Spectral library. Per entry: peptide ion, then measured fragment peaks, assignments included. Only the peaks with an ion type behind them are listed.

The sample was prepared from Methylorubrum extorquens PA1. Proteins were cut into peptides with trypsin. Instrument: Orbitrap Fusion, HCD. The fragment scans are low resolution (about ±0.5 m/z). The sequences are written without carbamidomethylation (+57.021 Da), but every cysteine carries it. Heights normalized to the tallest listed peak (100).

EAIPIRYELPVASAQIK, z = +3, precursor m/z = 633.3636
173.12;7 [a2] 183.08;12 [b2-18]
201.02;38 [b2] 314.22;9 [b3]
407.46;75 [y8(2+)] 463.98;5 [y9(2+)]
546.51;11 [y5] 617.51;52 [y6]
618.49;19 [y6 iso1] 716.49;17 [y7]
717.61;10 [y7 iso1] 744.54;7 [y13(2+)]
793.27;100 [y14(2+)] 813.70;32 [y8]
814.54;9 [y8 iso1] 849.99;10 [y15(2+)]
954.64;16 [b8-18] 955.60;11 [b8-18 iso1]
972.65;7 [b8] 1085.79;6 [b9]
Reliability: high

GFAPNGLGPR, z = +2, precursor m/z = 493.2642
120.03;15 [Imm-F] 175.12;10 [y1]
177.09;58 [a2] 187.21;12 [b2-18]
205.05;69 [b2] 272.21;6 [y2]
329.29;22 [y3] 355.86;100 [y7(2+)]
391.30;19 [y8(2+)] 442.34;6 [y4]
499.35;16 [y5] 500.47;6 [y5 iso1]
613.45;28 [y6] 614.43;7 [y6 iso1]
710.53;80 [y7] 711.50;20 [y7 iso1]
781.59;15 [y8]
Reliability: high